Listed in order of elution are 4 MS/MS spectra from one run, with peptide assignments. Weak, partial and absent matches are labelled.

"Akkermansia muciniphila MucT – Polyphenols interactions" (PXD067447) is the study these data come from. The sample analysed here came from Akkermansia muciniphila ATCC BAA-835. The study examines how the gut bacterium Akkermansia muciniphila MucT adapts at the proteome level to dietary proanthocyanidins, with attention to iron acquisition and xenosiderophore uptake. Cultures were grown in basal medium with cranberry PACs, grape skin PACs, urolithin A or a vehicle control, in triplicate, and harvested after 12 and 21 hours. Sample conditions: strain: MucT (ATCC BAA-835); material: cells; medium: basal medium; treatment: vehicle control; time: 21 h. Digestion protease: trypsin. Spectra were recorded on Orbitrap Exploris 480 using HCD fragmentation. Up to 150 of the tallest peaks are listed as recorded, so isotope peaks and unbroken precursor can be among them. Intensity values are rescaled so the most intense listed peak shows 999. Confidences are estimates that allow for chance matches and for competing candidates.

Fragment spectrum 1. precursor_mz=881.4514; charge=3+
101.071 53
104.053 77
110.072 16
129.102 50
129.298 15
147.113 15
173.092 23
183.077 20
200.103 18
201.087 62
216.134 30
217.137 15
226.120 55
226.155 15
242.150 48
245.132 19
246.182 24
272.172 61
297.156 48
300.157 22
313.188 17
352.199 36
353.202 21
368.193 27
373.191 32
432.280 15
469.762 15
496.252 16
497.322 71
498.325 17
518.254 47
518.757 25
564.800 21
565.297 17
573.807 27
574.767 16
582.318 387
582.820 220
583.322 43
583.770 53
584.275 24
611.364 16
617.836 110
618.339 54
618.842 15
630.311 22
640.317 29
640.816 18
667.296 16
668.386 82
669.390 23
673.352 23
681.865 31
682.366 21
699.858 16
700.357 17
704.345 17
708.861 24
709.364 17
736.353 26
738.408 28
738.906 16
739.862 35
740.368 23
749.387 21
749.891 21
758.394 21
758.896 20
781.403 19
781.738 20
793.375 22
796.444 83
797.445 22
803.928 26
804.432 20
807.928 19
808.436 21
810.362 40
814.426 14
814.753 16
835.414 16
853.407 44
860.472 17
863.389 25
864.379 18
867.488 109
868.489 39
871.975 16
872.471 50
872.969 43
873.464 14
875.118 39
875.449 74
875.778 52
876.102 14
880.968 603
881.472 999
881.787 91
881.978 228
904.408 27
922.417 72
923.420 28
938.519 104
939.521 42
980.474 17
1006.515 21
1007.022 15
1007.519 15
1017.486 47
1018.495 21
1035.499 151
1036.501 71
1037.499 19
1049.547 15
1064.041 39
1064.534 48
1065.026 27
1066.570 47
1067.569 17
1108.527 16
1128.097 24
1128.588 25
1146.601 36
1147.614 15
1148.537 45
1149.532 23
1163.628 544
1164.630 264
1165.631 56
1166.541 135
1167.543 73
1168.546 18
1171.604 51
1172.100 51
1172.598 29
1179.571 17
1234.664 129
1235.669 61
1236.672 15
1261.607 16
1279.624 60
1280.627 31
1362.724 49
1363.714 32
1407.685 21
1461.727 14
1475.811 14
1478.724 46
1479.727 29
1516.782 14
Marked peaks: 272.172 -> y2, 497.322 -> y4, 611.364 -> y5, 668.386 -> y6, 796.444 -> y7, 867.488 -> y8, 938.519 -> y9, 469.762 -> y9++, 1066.570 -> y10, 1163.628 -> y11, 582.318 -> y11++, 1234.664 -> y12, 617.836 -> y12++, 1362.724 -> y13, 681.865 -> y13++, 1475.811 -> y14, 738.408 -> y14++, 803.928 -> y15++, 860.472 -> y16++, 1006.515 -> y18++, 1064.041 -> y19++, 1171.604 -> y21++, 781.403 -> y21+++, 814.426 -> y22+++, 201.087 -> b2, 300.157 -> b3, 630.311 -> b6, 793.375 -> b7, 922.417 -> b8, 1035.499 -> b9, 518.254 -> b9++, 1166.541 -> b10, 583.770 -> b10++, 1279.624 -> b11, 640.317 -> b11++, 1407.685 -> b12, 704.345 -> b12++, 1478.724 -> b13, 739.862 -> b13++, 1049.547 -> y10-NH3, 1146.601 -> y11-NH3, 573.807 -> y11-NH3++, 673.352 -> y13-NH3++, 183.077 -> b2-H2O, 904.408 -> b8-H2O, 1017.486 -> b9-H2O, 1148.537 -> b10-H2O, 574.767 -> b10-H2O++, 1261.607 -> b11-H2O, 173.092 -> a2, 875.118 -> precursor-H2O+++, 875.449 -> precursor-NH3+++, 200.103 -> internal QA, 216.134 -> internal SK, 217.137 -> internal IM-CO, 226.120 -> internal PQ, 226.155 -> internal PK, 242.150 -> internal LQ, 245.132 -> internal IM, 297.156 -> internal QAP, 313.188 -> internal LQA, 368.193 -> internal APQA, 373.191 -> internal MLQ, 496.252 -> internal PQAAQ, 101.071 -> imm(Q), 104.053 -> imm(M), 498.325 -> y4 iso1, 518.757 -> b9++ iso1, 582.820 -> y11++ iso1, 583.322 -> y11++ iso2, 584.275 -> b10++ iso1, 618.339 -> y12++ iso1, 618.842 -> y12++ iso2, 640.816 -> b11++ iso1, 669.390 -> y6 iso1, 682.366 -> y13++ iso1, 738.906 -> y14++ iso1, 740.368 -> b13++ iso1, 781.738 -> y21+++ iso1, 797.445 -> y7 iso1, 804.432 -> y15++ iso1, 868.489 -> y8 iso1, 875.778 -> precursor-NH3+++ iso1, 923.420 -> b8 iso1, 939.521 -> y9 iso1, 1007.022 -> y18++ iso1, 1007.519 -> y18++ iso2, 1018.495 -> b9-H2O iso1, 1036.501 -> b9 iso1, 1037.499 -> b9 iso2, 1064.534 -> y19++ iso1, 1067.569 -> y10 iso1, 1147.614 -> y11-NH3 iso1, 1149.532 -> b10-H2O iso1, 1164.630 -> y11 iso1, 1165.631 -> y11 iso2, 1167.543 -> b10 iso1, 1168.546 -> b10 iso2, 1172.100 -> y21++ iso1, 1172.598 -> y21++ iso2, 1235.669 -> y12 iso1, 1236.672 -> y12 iso2, 1280.627 -> b11 iso1, 1479.727 -> b13 iso1
What it could be:
#1 EAVSKDYEIMLQAPQAAQGNPKPR at M+1 (confidence 90%)
PTMs: none

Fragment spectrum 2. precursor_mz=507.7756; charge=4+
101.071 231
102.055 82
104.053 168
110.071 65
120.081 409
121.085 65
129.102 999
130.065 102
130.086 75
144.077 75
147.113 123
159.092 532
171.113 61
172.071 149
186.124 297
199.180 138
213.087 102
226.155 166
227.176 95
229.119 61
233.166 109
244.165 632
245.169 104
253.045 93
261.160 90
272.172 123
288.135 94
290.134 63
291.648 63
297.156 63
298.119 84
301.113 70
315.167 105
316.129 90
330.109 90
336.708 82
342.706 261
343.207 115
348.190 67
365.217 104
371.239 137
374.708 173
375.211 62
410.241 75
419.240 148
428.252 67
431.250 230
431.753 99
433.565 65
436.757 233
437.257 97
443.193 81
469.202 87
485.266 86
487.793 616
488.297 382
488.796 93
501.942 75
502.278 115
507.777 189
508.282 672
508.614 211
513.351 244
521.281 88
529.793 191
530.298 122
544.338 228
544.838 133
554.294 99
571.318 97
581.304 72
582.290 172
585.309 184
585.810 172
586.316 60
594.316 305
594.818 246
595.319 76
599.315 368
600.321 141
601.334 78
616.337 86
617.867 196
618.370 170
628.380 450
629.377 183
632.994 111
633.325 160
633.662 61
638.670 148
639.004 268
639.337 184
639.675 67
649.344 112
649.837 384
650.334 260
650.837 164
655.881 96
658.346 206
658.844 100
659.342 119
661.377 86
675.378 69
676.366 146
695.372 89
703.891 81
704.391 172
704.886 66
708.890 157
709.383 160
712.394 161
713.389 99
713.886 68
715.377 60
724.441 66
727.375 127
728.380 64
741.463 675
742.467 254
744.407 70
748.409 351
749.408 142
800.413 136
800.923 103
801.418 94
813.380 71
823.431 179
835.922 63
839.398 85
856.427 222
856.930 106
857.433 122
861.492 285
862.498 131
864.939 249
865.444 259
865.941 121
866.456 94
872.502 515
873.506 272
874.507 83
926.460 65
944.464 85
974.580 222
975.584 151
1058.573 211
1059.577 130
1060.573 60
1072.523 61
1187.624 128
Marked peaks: no ion series assigned
What it could be: no reliable match
Several fragments fit a peptide of similar m/z: IGKEGNLQEWMIDRIPK (4+), giving 147.113 -> y1, 171.113 -> b2, 244.165 -> y2, 428.252 -> b4, 513.351 -> y4, 599.315 -> b6, 628.380 -> y5, 712.394 -> b7, 741.463 -> y6, 872.502 -> y7, 1187.624 -> y9

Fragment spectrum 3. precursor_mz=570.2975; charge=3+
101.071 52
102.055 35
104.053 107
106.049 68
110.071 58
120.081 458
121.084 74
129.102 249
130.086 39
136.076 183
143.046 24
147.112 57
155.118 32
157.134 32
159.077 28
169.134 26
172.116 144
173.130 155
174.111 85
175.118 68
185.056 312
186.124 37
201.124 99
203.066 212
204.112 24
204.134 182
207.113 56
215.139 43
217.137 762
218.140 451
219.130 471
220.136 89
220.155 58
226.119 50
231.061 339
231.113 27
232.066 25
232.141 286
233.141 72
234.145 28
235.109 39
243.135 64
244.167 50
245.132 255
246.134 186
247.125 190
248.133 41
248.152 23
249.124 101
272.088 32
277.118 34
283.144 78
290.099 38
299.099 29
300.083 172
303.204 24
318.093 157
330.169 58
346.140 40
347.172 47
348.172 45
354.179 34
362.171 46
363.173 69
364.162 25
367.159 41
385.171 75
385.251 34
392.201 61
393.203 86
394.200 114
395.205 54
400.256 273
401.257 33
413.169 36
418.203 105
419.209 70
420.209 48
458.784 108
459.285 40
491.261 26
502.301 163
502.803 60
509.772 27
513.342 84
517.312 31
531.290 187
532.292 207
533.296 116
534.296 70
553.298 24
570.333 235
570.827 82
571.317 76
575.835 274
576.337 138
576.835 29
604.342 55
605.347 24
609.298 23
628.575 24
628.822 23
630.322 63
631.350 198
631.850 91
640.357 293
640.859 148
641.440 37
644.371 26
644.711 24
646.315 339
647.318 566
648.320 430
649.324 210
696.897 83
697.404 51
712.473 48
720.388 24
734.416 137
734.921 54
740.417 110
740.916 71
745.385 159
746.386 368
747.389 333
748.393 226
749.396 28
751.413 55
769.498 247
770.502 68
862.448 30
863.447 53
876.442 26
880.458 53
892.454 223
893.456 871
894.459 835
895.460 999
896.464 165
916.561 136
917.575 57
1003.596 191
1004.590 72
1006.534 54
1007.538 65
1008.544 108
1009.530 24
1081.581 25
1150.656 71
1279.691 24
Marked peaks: no ion series assigned
What it could be: no confident match
Several fragments fit a peptide of similar m/z: MIFVDLADGR (2+), giving 175.118 -> y1, 232.141 -> y2, 245.132 -> b2, 392.201 -> b3, 418.203 -> y4, 531.290 -> y5, 646.315 -> y6, 745.385 -> y7, 892.454 -> y8

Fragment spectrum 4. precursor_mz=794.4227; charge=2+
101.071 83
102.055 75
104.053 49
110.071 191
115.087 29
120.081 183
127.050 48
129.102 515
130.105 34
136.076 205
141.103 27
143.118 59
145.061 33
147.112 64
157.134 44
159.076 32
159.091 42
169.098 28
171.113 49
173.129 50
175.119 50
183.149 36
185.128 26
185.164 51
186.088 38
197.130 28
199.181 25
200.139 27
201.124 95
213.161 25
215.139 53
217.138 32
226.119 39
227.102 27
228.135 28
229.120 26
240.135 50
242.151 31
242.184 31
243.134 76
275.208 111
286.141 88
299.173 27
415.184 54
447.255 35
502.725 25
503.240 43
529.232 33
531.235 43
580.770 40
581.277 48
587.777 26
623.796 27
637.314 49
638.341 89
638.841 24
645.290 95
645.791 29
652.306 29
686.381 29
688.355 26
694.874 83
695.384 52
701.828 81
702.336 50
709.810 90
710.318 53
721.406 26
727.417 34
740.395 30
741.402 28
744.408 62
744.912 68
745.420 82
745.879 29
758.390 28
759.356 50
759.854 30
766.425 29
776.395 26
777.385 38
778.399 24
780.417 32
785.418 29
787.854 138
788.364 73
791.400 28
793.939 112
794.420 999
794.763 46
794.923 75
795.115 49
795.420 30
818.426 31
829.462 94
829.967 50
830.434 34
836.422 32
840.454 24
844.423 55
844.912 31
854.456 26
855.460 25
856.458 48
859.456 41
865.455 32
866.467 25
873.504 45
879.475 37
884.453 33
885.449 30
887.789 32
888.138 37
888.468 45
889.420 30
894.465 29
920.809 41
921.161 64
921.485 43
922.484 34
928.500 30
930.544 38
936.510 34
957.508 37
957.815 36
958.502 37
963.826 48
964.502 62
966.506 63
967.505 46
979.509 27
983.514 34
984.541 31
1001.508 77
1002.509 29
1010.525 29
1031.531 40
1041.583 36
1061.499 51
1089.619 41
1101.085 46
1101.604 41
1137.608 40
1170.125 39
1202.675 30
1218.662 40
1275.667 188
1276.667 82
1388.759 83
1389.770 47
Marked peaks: 175.119 -> y1, 844.423 -> y8, 957.508 -> y9, 215.139 -> b2, 744.408 -> b6, 1001.508 -> b9, 197.130 -> b2-H2O, 785.418 -> precursor-H2O++, 794.420 -> precursor++, 101.071 -> imm(Q), 102.055 -> imm(E), 104.053 -> imm(M), 794.923 -> precursor++ iso1, 795.420 -> precursor++ iso2, 1002.509 -> b9 iso1
What it could be:
#1 TLERMIAEGNLQGR (confidence 50%)